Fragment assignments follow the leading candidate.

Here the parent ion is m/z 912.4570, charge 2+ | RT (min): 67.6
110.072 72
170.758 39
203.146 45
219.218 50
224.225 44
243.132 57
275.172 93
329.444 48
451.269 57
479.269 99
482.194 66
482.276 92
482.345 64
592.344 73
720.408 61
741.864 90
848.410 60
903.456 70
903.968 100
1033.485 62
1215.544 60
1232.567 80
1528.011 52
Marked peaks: 275.172 is y3 +GAK; 1033.485 is y10; 1232.567 is y12 +QA; 741.864 is y14++ +HI; 243.132 is b2 +EI; 479.269 is b4 +VH; 592.344 is b5 +I; 720.408 is b6 +Q; 1215.544 is y12-NH3; 451.269 is a4; 903.456 is prec-H2O++; 110.072 is imm(H)
Proposed sequence: EIVHIQAGQC(cm)GNQIGAK
Certainty: 45%
Next best: EIVHLQAGQC(cm)GNQIGAK, probability 45%
I/L variants: identical fragment masses.
Precursor neutral mass: 1822.899 Da

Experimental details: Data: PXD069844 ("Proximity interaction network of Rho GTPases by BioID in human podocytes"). The sample comes from Homo sapiens. Experimental condition: material: immortalized podocytes, streptavidin pulldown; treatment: BioID bait Rac1; genotype: nucleotide-free mutant. The sample was digested using trypsin. These spectra were measured on Orbitrap Fusion.